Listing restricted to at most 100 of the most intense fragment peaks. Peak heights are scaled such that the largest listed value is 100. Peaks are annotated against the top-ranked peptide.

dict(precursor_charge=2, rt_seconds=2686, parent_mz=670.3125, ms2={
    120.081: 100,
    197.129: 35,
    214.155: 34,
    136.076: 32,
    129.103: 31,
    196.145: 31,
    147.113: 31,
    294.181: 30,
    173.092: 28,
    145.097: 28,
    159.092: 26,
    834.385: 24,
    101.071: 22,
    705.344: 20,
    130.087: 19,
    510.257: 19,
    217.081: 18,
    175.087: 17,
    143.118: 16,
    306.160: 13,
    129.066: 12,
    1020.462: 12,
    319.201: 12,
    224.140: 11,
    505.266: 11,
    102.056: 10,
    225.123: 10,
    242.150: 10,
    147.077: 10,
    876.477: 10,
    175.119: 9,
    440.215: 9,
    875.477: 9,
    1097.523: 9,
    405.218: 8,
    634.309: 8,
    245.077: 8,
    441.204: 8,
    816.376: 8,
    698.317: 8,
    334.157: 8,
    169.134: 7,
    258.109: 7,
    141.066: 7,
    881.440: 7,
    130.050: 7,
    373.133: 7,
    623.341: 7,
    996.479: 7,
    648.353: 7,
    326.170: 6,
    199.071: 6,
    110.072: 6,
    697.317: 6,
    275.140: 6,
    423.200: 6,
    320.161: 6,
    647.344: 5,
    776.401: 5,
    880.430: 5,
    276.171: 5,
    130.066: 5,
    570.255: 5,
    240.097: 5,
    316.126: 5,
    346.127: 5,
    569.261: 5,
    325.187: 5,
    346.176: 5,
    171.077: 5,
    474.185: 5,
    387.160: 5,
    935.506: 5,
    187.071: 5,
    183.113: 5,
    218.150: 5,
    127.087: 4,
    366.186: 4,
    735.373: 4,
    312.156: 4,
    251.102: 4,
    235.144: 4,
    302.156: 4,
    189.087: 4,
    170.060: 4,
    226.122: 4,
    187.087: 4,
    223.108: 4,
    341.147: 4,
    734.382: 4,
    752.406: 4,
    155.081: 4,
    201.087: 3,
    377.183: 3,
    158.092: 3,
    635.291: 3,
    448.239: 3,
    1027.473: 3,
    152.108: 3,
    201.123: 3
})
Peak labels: F immonium = 120.081, y1-H2O = 129.103, y1 = 147.113, b2 = 173.092, a2 = 145.097, W immonium = 159.092, y8 = 834.385, y7 = 705.344, y1-NH3 = 130.087, y9 = 1020.462, y3 = 319.201, y5 = 505.266, E immonium = 102.056, y6 = 634.309, y8-H2O = 816.376, internal-AEG = 258.109, b3 = 320.161, internal-AEG-H2O = 240.097, y2 = 218.150, b3-H2O = 302.156, b2-H2O = 155.081, b5 = 635.291, y4 = 448.239, y2-NH3 = 201.123
ID: TAFWEAEGETAK
How sure: 99%
Modified residues: none
Molecular formula: C60H86N14O21
Share of listed intensity explained: 38%
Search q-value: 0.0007
Observed mass: 1338.610 Da

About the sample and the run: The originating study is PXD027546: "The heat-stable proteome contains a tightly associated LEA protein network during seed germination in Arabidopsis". The sample was obtained from Arabidopsis thaliana. Heat-stable protein fraction (95 °C, 10 min); filter-aided urea digestion with trypsin/Lys-C; C18 desalting; nanoLC on a PepMap C18 25 cm column with a 120 min gradient; Q Exactive HF, data-dependent top-10 positive-mode acquisition. Proteolytic enzyme: trypsin. Acquired on Q Exactive HF with HCD.